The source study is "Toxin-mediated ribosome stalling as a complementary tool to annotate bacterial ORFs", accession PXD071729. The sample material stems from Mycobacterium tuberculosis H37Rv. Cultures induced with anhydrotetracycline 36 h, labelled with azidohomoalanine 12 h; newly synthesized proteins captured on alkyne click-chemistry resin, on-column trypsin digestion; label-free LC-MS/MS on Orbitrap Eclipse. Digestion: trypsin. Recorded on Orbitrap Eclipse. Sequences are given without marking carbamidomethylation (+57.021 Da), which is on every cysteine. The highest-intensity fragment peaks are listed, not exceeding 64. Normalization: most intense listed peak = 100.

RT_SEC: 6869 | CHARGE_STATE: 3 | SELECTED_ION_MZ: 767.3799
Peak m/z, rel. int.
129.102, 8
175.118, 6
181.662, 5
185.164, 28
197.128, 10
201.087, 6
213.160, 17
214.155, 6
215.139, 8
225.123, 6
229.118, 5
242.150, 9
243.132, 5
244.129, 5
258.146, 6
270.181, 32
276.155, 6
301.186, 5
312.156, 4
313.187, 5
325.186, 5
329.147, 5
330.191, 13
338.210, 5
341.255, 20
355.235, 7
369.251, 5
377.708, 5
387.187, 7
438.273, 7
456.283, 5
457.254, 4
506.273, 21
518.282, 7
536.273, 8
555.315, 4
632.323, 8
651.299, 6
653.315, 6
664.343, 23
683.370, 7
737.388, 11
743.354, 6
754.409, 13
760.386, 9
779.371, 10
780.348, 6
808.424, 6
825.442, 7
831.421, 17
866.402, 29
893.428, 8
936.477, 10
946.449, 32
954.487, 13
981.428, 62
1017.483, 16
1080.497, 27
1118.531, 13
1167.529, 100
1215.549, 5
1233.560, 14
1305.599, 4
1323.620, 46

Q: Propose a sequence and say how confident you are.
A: QLIAEQAAEIDTADAQNLEEK, 0.99

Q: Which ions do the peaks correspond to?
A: 276.155 [y2], 518.282 [y4], 632.323 [y5], 760.386 [y6], 831.421 [y7], 946.449 [y8], 1017.483 [y9], 1118.531 [y10], 1233.560 [y11], 242.150 [b2], 355.235 [b3], 555.315 [b5], 683.370 [b6], 754.409 [b7], 825.442 [b8], 954.487 [b9], 129.102 [y1-H2O], 258.146 [y2-H2O], 387.187 [y3-H2O], 743.354 [y6-NH3], 1215.549 [y11-H2O], 225.123 [b2-NH3], 338.210 [b3-NH3], 737.388 [b7-NH3], 808.424 [b8-NH3], 936.477 [b9-H2O], 214.155 [a2], 329.147 [internal AEQ]

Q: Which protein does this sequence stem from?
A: UDP-galactopyranose mutase (glf, P9WIQ1), residues 124 to 144.

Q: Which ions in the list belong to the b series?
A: b2, b3, b5, b6, b7, b8 and b9.

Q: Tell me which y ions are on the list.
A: y2, y4, y5, y6, y7, y8, y9, y10 and y11.

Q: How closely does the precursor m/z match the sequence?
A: Referenced to the computed m/z of 767.3799, the error is 0.0 ppm.